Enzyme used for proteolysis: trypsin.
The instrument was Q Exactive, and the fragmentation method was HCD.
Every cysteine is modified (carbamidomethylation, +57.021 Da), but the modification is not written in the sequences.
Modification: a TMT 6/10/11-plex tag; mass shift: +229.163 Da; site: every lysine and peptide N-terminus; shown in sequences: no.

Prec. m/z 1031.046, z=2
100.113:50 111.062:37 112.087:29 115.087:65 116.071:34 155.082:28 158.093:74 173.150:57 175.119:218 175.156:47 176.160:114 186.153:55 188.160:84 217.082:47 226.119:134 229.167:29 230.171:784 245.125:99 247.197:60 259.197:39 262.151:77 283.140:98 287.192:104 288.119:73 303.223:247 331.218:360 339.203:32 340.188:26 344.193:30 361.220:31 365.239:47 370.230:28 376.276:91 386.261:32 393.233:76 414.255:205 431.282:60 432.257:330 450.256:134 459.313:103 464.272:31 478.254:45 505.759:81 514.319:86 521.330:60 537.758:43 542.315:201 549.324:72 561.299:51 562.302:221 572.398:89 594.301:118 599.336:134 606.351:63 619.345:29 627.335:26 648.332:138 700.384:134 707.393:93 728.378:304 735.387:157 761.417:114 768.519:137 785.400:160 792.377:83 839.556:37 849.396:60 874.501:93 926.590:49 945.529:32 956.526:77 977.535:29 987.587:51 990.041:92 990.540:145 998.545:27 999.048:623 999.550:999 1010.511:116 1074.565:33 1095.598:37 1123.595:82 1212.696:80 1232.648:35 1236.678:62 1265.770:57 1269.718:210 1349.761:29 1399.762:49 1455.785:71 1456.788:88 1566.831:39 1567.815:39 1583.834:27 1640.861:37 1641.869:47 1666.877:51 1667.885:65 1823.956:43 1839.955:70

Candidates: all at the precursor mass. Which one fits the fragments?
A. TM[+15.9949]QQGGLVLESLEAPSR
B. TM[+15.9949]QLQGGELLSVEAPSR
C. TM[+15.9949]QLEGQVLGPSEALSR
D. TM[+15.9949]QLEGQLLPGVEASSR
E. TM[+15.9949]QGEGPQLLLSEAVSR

TM[+15.9949]QGEGPQLLLSEAVSR, option E.

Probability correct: 99%
Explained peaks:
112.087  imm. R-NH3
158.093  y(1)-NH3
175.119  y(1)
230.171  whole tag
245.125  y(2)-NH3
262.151  y(2)
283.140  int(GPQ)
288.119  int(SEA)
303.223  a(1)
331.218  b(1)
339.203  int(PQL)
344.193  y(3)-NH3
361.220  y(3)
414.255  b(2)-CH4SO
432.257  y(4)
450.256  a(2)
478.254  b(2)
542.315  b(3)-CH4SO
549.324  y(10)-H2O++
561.299  y(5)
599.336  b(4)-CH4SO
648.332  y(6)
728.378  b(5)-CH4SO
761.417  y(7)
785.400  b(6)-CH4SO
792.377  b(5)
849.396  b(6)
874.501  y(8)
987.587  y(9)
999.048  prec-CH4SO++
999.550  prec-CH4SO++ 13C
1010.511  b(8)-CH4SO
1123.595  b(9)-CH4SO
1212.696  y(11)
1236.678  b(10)-CH4SO
1269.718  y(12)
1349.761  b(11)-CH4SO
1455.785  y(14)
1456.788  y(14) 13C
1583.834  y(15)
1666.877  y(16)-CH4SO
1667.885  y(16)-CH4SO 13C